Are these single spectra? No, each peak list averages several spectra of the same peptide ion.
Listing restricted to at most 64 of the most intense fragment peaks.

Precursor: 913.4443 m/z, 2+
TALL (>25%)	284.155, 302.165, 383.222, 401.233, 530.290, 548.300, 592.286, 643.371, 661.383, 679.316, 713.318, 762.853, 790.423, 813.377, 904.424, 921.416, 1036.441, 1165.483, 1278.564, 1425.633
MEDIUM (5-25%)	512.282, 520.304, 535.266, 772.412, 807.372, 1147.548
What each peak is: 1165.483: y11, 548.300: b5, 383.222: b4-H2O, 679.316: y7, 661.383: b6, 1036.441: y10, 530.290: b5-H2O, 1278.564: y12, 643.371: b6-H2O, 904.424: parent-H2O^2+, 401.233: b4, 921.416: y9, 1425.633: y13, 813.377: y15^2+, 592.286: y6, 302.165: b3, 790.423: b7, 762.853: y14^2+, 284.155: b3-H2O, 713.318: y13^2+, 807.372: y8, 520.304: a5, 772.412: b7-H2O, 1147.548: b10, 535.266: y5
Top hit: SLTVFIEDNQSGSDVSK
Confidence in the match: 99%
Next best: none
Modified residues: none | Matched intensity: 99% | Cleavages seen: 11 of 16 | Order not fixed by the main ion series: S1-L2, S13-K17

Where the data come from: The material is from Zea mays. The fragmentation method was CID.